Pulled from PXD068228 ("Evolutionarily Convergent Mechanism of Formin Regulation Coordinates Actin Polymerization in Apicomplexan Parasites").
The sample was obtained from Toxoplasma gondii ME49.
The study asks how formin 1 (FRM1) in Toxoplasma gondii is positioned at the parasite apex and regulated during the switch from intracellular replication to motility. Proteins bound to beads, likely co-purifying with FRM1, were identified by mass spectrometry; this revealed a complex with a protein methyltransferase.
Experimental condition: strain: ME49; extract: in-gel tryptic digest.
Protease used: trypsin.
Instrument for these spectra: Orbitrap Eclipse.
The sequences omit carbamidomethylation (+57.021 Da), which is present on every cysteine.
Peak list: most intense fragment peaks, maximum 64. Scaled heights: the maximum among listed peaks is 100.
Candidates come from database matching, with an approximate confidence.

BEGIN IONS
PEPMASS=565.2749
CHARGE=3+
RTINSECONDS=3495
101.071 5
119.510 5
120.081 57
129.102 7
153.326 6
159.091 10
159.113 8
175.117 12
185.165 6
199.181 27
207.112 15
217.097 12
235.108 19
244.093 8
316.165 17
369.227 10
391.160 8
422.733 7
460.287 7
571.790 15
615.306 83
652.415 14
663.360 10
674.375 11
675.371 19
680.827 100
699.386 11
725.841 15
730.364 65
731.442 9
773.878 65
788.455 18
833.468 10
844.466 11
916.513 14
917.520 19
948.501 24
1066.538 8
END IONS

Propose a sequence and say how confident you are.
1. FSVMSWQSSERPPR (firm)

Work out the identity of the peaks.
imm. Q = 101.071; imm. F = 120.081; imm. W = 159.091; y(1) = 175.117; a(2) = 207.112; b(2)-H2O = 217.097; b(2) = 235.108; b(3)-H2O = 316.165; y(3) = 369.227; y(9) 2+ = 571.790; y(10) 2+ = 615.306; y(11) 2+ = 680.827; y(12) 2+ = 730.364; y(13) 2+ = 773.878

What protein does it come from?
Transmembrane protein (TGME49_237015, S8ET88), residues 105 to 118.

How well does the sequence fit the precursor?
With a calculated m/z of 565.2754, the error comes to -0.8 ppm.

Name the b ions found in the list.
b2.

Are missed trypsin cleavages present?
No missed cleavages.